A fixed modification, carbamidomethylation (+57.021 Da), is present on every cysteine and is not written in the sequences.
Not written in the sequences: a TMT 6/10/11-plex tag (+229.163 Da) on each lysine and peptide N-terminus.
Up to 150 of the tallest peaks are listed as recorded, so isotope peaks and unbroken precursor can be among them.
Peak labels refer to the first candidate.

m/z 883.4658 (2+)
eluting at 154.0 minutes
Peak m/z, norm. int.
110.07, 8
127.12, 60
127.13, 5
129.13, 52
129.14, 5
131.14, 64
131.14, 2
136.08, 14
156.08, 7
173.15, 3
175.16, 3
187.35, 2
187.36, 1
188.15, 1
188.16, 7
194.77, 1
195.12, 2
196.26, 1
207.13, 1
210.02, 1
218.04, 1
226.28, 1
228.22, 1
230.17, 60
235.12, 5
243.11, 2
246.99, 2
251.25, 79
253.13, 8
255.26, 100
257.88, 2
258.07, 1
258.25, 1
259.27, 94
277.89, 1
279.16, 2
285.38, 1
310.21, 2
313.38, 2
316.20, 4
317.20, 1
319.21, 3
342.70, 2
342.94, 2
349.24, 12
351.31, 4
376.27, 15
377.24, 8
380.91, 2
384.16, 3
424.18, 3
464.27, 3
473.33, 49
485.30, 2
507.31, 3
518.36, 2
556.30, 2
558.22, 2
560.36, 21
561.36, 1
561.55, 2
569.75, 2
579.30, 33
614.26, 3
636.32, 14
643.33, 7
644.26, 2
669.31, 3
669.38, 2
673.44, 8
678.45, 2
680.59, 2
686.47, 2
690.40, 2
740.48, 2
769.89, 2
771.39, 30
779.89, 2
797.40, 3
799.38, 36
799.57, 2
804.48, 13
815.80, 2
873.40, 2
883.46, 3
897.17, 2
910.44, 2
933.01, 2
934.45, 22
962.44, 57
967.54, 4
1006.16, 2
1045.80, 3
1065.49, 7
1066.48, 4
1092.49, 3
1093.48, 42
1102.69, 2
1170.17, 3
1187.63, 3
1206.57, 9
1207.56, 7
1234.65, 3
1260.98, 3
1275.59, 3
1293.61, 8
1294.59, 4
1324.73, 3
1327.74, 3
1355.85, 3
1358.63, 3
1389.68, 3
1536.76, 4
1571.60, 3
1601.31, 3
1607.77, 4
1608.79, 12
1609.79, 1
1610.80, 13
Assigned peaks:
| m/z | ion |
|---|---|
| 376.27 | y1 |
| 473.33 | y2 |
| 560.36 | y3 |
| 673.44 | y4 |
| 804.48 | y5 |
| 967.54 | y6 |
| 1187.63 | y8 |
| 377.24 | b1 |
| 464.27 | b2 |
| 579.30 | b3 |
| 636.32 | b4 |
| 799.38 | b5 |
| 962.44 | b6 |
| 1093.48 | b7 |
| 1206.57 | b8 |
| 1293.61 | b9 |
| 1275.59 | b9-H2O |
| 349.24 | a1 |
| 771.39 | a5 |
| 934.45 | a6 |
| 1065.49 | a7 |
| 883.46 | prec++ |
| 384.16 | internal GYY |
| 136.08 | immonium Y |
| 230.17 | cleaved tag |
| 127.12 | reporter ion |
| 127.13 | reporter ion |
| 129.13 | reporter ion |
| 129.14 | reporter ion |
| 131.14 | reporter ion |
| 131.14 | reporter ion |
| 561.36 | y3 isotope |
First choice: FSDGYYMLSPK
Certainty: 99%
Mods: only the fixed ones
Formula: C77[13C]8H126N14[15N]2O22S
Cleavages seen: 10 of 10
Protein: Uncharacterized protein (MGAL_10B026612, A0A8B6GEI5)
Protein positions: 406-416
Measured neutral mass: 1764.917 Da

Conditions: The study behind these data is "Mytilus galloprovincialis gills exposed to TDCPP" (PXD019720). Derived from Mytilus galloprovincialis. Recorded for this sample: run type: fraction series; material: gills; mixed conditions: control, solvent control (acetone) and TDCPP 10 µg/L at 7 and 28 days; extract: high pH reversed-phase peptide fraction; fraction: fraction 6. Protease for the digest: trypsin. Mass spectrometer used: LTQ Orbitrap Elite.